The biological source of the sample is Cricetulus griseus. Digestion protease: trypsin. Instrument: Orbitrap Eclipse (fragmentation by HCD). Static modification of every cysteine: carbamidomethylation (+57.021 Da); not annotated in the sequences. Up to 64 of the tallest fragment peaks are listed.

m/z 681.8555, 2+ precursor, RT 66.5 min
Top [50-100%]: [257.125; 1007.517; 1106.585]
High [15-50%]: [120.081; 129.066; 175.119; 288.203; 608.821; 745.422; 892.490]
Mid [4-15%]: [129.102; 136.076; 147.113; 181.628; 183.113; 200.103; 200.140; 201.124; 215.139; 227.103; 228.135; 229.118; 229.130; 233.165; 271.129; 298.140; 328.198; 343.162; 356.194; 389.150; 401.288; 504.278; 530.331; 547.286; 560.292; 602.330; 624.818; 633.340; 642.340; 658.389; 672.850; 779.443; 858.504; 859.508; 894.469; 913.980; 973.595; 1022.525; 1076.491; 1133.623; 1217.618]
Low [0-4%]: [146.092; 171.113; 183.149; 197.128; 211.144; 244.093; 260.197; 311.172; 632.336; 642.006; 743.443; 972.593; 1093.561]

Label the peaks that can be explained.
1007.517: y8, 257.125: b3, 1106.585: y9, 892.490: y7, 745.422: y6, 288.203: y2, 175.119: y1, 608.821: y10-H2O++, 120.081: immonium F, 129.066: b2, 658.389: y5, 530.331: y4, 401.288: y3, 356.194: b4, 328.198: a4, 200.140: int QV-CO, 672.850: precursor-H2O++, 229.130: a3, 200.103: int AQ, 1217.618: y10-NH3, 343.162: int QVD, 228.135: int QV

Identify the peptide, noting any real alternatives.
GAQVDFSQELIR (prob. 99%)
Looks chimeric with: VECILLQSEIR [z=2] - 229.118: b2, 389.150: b3, 504.278: y4, 632.336: y5, 858.504: y7